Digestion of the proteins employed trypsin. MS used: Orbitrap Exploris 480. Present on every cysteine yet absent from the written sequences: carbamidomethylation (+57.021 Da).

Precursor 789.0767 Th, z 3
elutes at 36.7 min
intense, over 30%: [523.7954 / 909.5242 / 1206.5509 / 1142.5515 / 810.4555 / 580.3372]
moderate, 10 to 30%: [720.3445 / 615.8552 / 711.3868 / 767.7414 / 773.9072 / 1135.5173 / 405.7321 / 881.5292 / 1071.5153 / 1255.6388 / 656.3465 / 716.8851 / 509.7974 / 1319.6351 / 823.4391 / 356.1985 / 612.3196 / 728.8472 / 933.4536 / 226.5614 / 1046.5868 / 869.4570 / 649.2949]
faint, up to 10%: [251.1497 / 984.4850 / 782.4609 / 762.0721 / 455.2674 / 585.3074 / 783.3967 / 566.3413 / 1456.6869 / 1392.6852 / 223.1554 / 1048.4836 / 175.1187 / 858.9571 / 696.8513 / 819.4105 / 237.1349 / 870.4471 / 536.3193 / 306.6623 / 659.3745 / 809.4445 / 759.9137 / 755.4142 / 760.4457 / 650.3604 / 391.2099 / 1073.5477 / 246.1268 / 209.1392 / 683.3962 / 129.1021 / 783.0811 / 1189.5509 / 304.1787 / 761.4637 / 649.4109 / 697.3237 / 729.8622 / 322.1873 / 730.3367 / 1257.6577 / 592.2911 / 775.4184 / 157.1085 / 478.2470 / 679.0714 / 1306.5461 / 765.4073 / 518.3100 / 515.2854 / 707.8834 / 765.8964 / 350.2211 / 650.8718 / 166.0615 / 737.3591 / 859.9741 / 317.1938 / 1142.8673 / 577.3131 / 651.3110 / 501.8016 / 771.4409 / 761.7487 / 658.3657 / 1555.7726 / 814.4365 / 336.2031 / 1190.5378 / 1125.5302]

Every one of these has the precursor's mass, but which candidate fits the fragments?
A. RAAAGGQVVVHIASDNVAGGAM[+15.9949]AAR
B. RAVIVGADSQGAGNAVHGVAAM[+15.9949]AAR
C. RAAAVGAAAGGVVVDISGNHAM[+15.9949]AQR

A, i.e. RAAAGGQVVVHIASDNVAGGAM[+15.9949]AAR. Match counts for b and y ions: 30 for A, 3 for B and 2 for C.

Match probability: 99%
Assignments:
* 157.1085 = y1-H2O
* 175.1187 = y1
* 209.1392 = VH-CO internal
* 223.1554 = HI-CO internal
* 237.1349 = VH internal
* 251.1497 = HI internal
* 306.6623 = b7^2
* 317.1938 = y3
* 322.1873 = HIA internal
* 336.2031 = VVH internal
* 350.2211 = VHI internal
* 356.1985 = b8^2
* 405.7321 = b9^2
* 455.2674 = b10^2
* 515.2854 = b11-NH3^2
* 523.7954 = b11^2
* 580.3372 = b12^2
* 585.3074 = y7-CH4SO
* 592.2911 = y6
* 612.3196 = b7
* 615.8552 = b13^2
* 650.3604 = b14-H2O^2
* 651.3110 = y14-H2O^2
* 656.3465 = y8-CH4SO
* 659.3745 = b14^2
* 683.3962 = a8
* 696.8513 = y15-CH4SO^2
* 707.8834 = b15-H2O^2
* 711.3868 = b8
* 716.8851 = b15^2
* 720.3445 = y8
* 728.8472 = y15^2
* 755.4142 = y9-CH4SO
* 767.7414 = p-CH4SO^3
* 773.9072 = b16^2
* 782.4609 = a9
* 783.0811 = p-H2O^3
* 783.3967 = p-NH3^3
* 810.4555 = b9
* 814.4365 = b17-H2O^2
* 819.4105 = y9
* 823.4391 = b17^2
* 858.9571 = b18^2
* 869.4570 = y10-CH4SO
* 881.5292 = a10
* 909.5242 = b10
* 933.4536 = y10
* 984.4850 = y11-CH4SO
* 1046.5868 = b11
* 1048.4836 = y11
* 1071.5153 = y12-CH4SO
* 1135.5173 = y12
* 1142.5515 = y13-CH4SO
* 1206.5509 = y13
* 1255.6388 = y14-CH4SO
* 1319.6351 = y14
* 1456.6869 = y15
* 1555.7726 = y16